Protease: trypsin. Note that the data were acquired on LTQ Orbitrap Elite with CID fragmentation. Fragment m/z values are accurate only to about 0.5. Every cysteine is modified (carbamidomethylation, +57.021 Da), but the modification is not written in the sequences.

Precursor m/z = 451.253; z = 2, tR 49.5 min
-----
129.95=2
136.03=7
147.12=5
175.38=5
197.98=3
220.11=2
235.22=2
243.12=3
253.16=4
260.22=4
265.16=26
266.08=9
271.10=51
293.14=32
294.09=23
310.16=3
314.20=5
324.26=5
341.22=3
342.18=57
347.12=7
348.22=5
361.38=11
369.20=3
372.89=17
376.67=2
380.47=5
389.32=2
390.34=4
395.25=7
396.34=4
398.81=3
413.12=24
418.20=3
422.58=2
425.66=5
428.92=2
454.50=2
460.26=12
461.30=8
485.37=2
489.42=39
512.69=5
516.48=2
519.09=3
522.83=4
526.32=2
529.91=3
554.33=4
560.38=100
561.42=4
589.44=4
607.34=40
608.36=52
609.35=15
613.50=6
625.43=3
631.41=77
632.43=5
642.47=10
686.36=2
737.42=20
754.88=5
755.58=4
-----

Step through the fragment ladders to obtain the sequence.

At charge 2+, a precursor m/z of 451.253 gives a neutral mass of 900.491 Da.

We read the y series from the C-terminus, starting from water plus a proton (19.018):
y1 147.12: +128.10 = K/Q
y2 260.22: +113.10 = L/I
y3 361.38: +101.16 = T
y4 489.42: +128.04 = K/Q
y5 560.38: +70.96 = A
y6 631.41: +71.03 = A
What is left from the last y ion to MH+: 270.09 = a gap that could be N + R

From the N-terminus, the b series, with one proton (1.007) as its origin:
b2 271.10: +270.09 = a gap that could be N + R
b3 342.18: +71.08 = A
b4 413.12: +70.94 = A
b6 642.47: +229.35 = a gap that could be D + N, or K/Q + T
Interval from the last b ion to the full peptide (MH+ less H2O): 241.02 = a gap that could be K/Q + L/I

Reading, N- to C-terminus: [gap 270.09]AA(K/Q)TL(K/Q) (unresolved stretches are given as masses). L = Leu or Ile.

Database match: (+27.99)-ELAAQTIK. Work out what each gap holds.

Gap 270.09 -> (+27.99)-EL (270.122)
Whole peptide: calculated 900.492 Da, measured 900.491.

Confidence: 0.85
Peak assignments: 560.38: y5, 631.41: y6, 342.18: b3, 271.10: b2, 489.42: y4, 413.12: b4, 737.42: b7-H2O, 372.89: y7^2+, 361.38: y3, 642.47: b6, 395.25: b4-H2O, 613.50: y6-H2O, 147.12: y1, 324.26: b3-H2O, 314.20: a3, 632.43: y6 M+1, 561.42: y5 M+1, 253.16: b2-H2O, 260.22: y2